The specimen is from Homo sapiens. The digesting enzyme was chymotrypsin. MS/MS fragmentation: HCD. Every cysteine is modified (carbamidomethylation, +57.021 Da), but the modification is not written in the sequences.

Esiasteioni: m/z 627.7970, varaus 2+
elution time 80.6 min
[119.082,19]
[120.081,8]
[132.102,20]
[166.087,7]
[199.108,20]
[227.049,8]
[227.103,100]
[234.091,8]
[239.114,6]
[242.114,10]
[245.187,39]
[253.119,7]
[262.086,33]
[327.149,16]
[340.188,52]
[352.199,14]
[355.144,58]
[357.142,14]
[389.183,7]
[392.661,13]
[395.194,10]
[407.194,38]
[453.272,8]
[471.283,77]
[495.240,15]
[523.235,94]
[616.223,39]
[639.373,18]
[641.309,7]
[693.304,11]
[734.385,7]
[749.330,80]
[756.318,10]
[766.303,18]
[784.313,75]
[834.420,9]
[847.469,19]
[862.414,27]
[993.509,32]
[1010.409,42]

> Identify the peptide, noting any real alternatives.
TCPPCPAPELL (almost certain, 99%)

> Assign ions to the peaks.
- 132.10: y1
- 234.09: a2
- 245.19: y2
- 262.09: b2
- 340.19: internal-PEL
- 355.14: internal-CPP
- 395.19: internal-PAPE
- 453.27: y4-H2O
- 471.28: y4
- 523.24: internal-PPCPA
- 616.22: b5
- 639.37: y6
- 756.32: a7
- 766.30: b7-H2O
- 784.31: b7
- 993.51: y9
- 1010.41: b9